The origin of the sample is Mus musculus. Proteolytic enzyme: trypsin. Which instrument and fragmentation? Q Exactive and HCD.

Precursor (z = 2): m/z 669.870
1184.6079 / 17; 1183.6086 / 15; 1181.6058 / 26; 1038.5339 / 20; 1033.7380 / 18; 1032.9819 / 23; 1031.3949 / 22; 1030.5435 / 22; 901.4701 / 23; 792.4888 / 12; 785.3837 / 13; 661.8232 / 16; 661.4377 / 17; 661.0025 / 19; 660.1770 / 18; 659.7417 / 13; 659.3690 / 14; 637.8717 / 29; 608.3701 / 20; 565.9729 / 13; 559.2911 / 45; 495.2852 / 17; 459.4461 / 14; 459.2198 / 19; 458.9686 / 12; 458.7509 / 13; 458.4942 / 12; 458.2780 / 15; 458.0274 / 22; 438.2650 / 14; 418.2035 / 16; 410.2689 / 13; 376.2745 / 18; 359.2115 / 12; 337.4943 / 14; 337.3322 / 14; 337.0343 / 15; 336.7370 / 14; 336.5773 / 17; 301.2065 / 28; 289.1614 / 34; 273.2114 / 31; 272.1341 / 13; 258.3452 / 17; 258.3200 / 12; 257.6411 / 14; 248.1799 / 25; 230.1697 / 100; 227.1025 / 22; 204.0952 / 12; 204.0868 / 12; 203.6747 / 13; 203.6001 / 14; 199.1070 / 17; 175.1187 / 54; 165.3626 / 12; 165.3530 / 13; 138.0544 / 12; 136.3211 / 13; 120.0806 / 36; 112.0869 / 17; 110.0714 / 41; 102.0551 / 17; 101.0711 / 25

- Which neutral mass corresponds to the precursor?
  1337.725 Da, the result of (m/z minus 1.00728) times 2.

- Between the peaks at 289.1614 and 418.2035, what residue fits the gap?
  The distance between the peaks is 129.0421, which fits the residue mass of glutamate (E), 129.0426.

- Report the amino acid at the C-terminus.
  Residue: arginine (R).

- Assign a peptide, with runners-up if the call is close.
  #1 (+229.16)-AHGLLAEENR (prob. 99%)

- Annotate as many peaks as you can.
  230.17 is whole tag, 175.12 is y1, 110.07 is imm H, 289.16 is y2, 273.21 is a1, 301.21 is b1, 901.47 is y8, 1038.53 is y9, 608.37 is b4, 102.06 is imm E, 112.09 is imm R-NH3, 495.29 is b3, 418.20 is y3, 438.27 is b2, 410.27 is a2, 272.13 is y2-NH3, 792.49 is b6

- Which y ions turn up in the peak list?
  y1, y2, y3, y8 and y9.

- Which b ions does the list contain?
  b1, b2, b3, b4 and b6.

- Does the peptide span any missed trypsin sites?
  It has none.